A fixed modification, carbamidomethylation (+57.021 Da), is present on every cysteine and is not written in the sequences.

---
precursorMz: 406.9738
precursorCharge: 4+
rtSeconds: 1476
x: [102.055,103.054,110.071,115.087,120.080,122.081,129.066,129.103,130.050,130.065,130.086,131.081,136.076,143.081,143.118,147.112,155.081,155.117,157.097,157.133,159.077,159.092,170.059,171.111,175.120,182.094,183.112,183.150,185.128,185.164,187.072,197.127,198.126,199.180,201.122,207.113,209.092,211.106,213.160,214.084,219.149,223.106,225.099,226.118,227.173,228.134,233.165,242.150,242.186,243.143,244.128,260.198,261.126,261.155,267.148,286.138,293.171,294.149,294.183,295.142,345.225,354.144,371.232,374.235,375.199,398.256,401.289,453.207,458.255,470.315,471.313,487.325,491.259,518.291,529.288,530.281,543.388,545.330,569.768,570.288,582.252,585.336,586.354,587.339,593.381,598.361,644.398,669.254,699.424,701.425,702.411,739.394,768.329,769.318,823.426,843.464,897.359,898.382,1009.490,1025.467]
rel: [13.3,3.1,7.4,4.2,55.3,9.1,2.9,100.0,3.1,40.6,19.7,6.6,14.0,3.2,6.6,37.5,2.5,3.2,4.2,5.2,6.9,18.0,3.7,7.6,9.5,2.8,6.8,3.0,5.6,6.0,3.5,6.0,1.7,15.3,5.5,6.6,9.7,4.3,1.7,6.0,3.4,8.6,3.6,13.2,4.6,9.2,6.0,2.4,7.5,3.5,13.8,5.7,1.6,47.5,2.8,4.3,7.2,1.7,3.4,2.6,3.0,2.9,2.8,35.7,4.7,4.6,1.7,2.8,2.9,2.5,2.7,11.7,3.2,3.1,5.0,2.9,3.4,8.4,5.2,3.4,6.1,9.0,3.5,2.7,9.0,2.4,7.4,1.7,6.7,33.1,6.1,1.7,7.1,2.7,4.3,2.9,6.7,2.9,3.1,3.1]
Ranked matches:
* IKEVSHEWELINK: 0.99
Molecular formula: C74H117N19O22; Precursor mass error: +2.5 ppm; Share of listed intensity explained: 39%; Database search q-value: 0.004; Observed mass: 1623.866 Da
Peak assignments:
102.055	imm(E)
110.071	imm(H)
129.103	y1-H2O
130.086	y1-NH3
131.081	y2++
147.112	y1
159.092	imm(W)
242.186	b2
243.143	y2-H2O
244.128	y2-NH3
261.155	y2
371.232	b3
374.235	y3
453.207	internal EVSH
487.325	y4
598.361	y5-H2O
823.426	b7

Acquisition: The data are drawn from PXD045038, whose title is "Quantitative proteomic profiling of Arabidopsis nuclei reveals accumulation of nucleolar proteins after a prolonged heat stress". Source organism: Arabidopsis thaliana. Recorded for this sample: strain: Col-0; material: seedling nuclei; time: 15-day-old seedlings; medium: MS medium with 1% sucrose; extract: nuclear protein extract. Protease: trypsin. The peptides were measured on Q Exactive Plus.